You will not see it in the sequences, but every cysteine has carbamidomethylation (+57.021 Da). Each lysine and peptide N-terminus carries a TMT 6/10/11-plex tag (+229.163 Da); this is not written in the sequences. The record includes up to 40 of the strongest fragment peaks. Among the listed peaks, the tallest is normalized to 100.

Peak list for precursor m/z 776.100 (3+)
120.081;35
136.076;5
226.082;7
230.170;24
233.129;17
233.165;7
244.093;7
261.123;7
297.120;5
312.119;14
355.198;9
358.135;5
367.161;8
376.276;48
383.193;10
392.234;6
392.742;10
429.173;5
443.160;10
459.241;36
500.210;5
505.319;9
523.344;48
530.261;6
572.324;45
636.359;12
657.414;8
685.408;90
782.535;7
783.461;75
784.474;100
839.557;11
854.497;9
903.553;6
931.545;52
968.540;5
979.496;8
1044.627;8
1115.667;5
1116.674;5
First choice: NDLIVFLADQNAPYFK (very high, 99%)
Formula: C104[13C]8H170N22[15N]2O29
Theoretical neutral mass: 2325.2775 Da
Matched intensity: 83%
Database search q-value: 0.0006
Protein: T-cell immunomodulatory protein (ITFG1, Q8TB96)
Order taken from the database: N1-D2, D9-Q10, P13-Y14
Interpreted peaks:
ion	m/z
b5	784.474
b4	685.408
y4	783.461
b6	931.545
y1	376.276
y2	523.344
b3	572.324
b2	459.241
imm. F	120.081
cleaved tag	230.170
internal-PY-CO	233.129
y5	854.497
b7	1044.627
a4	657.414
internal-DQ	244.093
internal-PY	261.123
y4^2+	392.234
a6	903.553
internal-DQN	358.135
y6	968.540
imm. Y	136.076
internal-ADQN	429.173
b8 M+1	1116.674
b8	1115.667

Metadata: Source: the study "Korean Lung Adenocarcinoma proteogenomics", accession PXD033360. Species of origin: Homo sapiens. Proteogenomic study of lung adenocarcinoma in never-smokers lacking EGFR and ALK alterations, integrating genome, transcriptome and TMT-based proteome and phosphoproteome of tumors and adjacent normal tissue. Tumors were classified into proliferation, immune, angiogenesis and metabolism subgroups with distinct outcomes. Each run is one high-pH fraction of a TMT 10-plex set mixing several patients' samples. Recorded for this sample: material: lung tissue; clinical group: never-smoker lung adenocarcinoma without EGFR or ALK alteration; extract: tryptic peptides, high-pH reversed-phase fraction, global proteome; fraction: 14. Proteins were digested with trypsin. How were the spectra acquired? On Q Exactive, using HCD.